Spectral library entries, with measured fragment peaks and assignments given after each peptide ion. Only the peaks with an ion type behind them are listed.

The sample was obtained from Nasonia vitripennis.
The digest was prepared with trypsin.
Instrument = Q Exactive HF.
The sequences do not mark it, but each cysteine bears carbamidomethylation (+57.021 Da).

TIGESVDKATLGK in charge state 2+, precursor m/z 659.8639
129.103	34	y1-H2O
130.086	5	y1-NH3
147.113	12	y1
186.124	3	y2-H2O
187.144	100	a2
204.134	12	y2
215.105	5	internal VD
215.140	20	b2
272.161	8	b3
317.218	3	y3
373.206	3	a4
401.201	3	b4
489.300	5	y5
552.799	28	y11++
609.347	4	y12++
617.396	5	y6
650.854	3	precursor-H2O++
651.359	3	precursor-NH3++
732.423	4	y7
831.493	3	y8
901.460	4	b9
918.525	16	y9
1104.586	52	y11
Confidence: 99%